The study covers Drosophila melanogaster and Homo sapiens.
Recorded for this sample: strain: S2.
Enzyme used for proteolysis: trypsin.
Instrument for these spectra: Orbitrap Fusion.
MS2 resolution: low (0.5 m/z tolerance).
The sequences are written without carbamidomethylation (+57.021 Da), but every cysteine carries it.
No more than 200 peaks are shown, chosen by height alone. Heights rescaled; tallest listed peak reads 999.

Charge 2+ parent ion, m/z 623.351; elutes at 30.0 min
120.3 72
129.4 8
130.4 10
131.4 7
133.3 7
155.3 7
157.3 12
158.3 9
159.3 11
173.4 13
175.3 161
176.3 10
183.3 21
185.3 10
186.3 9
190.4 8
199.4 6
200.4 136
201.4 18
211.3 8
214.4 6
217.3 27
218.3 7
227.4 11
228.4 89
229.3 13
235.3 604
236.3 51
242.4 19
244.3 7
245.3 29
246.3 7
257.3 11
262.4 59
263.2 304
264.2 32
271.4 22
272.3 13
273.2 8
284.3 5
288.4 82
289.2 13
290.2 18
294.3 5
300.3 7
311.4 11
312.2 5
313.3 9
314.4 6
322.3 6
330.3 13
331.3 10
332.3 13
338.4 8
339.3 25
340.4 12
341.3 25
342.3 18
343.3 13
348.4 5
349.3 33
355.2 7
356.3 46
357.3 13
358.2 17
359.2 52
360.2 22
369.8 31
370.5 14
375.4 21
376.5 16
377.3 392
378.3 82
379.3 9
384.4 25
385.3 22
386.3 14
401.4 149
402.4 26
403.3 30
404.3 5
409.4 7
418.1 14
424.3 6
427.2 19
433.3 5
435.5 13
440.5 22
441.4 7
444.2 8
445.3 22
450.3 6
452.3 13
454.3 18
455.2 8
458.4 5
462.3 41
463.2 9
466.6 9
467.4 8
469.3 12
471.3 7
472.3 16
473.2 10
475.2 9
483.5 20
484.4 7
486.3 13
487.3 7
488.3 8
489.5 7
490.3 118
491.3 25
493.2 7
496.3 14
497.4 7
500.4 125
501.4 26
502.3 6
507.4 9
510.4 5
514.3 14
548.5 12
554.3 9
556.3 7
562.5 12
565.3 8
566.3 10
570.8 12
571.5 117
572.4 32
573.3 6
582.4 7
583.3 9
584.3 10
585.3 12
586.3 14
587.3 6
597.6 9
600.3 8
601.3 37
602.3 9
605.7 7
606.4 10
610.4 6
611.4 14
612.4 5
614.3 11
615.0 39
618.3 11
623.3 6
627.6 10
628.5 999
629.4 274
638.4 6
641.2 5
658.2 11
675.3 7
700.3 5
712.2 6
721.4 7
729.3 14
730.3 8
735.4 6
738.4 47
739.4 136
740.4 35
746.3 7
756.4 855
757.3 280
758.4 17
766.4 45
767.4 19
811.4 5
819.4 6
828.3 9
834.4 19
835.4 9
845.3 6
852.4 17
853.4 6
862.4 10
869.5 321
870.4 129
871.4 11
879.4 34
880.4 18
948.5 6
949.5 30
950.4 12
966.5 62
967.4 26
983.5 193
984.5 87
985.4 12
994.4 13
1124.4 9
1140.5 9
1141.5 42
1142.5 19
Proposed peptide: DFNLQGAVLLR
Reliability: 99%
Competing matches: nothing close
Modifications: none
Intensity explained: 70%
Cleavages seen: 9 of 10
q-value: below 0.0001
Protein match: Integrator complex subunit 2 (IntS2, Q9VX31)
Taxon: Drosophila melanogaster
Precursor neutral mass: 1244.687 Da
Explained peaks: 175.3 [y1]; 288.4 [y2]; 401.4 [y3]; 500.4 [y4]; 571.5 [y5]; 628.5 [y6]; 756.4 [y7]; 869.5 [y8]; 983.5 [y9]; 263.2 [b2]; 377.3 [b3]; 490.3 [b4]; 271.4 [y2-NH3]; 384.4 [y3-NH3]; 739.4 [y7-NH3]; 245.3 [b2-H2O]; 359.2 [b3-H2O]; 601.3 [b5-NH3]; 235.3 [a2]; 349.3 [a3]; 462.3 [a4]; 378.3 [b3 iso1]; 402.4 [y3 iso1]; 491.3 [b4 iso1]; 501.4 [y4 iso1]; 572.4 [y5 iso1]; 602.3 [b5-NH3 iso1]; 629.4 [y6 iso1]; 740.4 [y7-NH3 iso1]; 757.3 [y7 iso1]; 870.4 [y8 iso1]; 984.5 [y9 iso1]